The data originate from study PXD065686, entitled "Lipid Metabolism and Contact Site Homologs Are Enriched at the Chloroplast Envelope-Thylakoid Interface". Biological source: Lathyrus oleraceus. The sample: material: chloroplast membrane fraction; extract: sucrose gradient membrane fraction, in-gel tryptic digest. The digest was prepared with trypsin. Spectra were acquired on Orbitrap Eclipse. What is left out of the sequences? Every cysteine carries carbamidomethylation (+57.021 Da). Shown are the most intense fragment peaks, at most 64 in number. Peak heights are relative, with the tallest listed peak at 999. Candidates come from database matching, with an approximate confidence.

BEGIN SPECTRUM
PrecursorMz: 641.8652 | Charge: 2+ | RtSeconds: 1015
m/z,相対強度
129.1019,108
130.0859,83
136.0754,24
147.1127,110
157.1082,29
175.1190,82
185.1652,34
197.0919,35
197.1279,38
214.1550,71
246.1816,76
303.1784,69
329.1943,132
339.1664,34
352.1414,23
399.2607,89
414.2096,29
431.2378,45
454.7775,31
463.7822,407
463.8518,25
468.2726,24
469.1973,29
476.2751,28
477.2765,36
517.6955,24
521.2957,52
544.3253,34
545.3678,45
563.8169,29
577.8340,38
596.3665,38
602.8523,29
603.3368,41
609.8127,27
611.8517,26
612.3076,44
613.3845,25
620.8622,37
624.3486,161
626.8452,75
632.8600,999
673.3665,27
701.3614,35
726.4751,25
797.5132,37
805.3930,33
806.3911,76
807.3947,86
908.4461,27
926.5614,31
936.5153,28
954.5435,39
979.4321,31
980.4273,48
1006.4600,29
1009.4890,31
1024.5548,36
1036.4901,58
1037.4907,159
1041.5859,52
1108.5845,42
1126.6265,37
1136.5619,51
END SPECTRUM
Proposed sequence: QIDEALKRPGR
ID confidence: firm, 99%
Elemental formula: C54H95N19O17; Calculated monoisotopic mass: 1281.7153 Da; Precursor mass error: +0.4 ppm; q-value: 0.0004; Protein match: Inactive ATP-dependent zinc metalloprotease FTSHI 5 (KIW84_063900, A0A9D4WB26); Organism: Pisum sativum; Measured neutral mass: 1281.716 Da
What each peak is: 175.1190 y1, 329.1943 y3, 613.3845 y5, 726.4751 y6, 797.5132 y7, 399.2607 y7^2, 926.5614 y8, 463.7822 y8^2, 1041.5859 y9, 521.2957 y9^2, 577.8340 y10^2, 954.5435 b8, 157.1082 y1-H2O, 468.2726 y4-NH3, 596.3665 y5-NH3, 454.7775 y8-H2O^2, 1024.5548 y9-NH3, 339.1664 b3-H2O, 469.1973 b4-NH3, 214.1550 a2, 632.8600 prec-H2O^2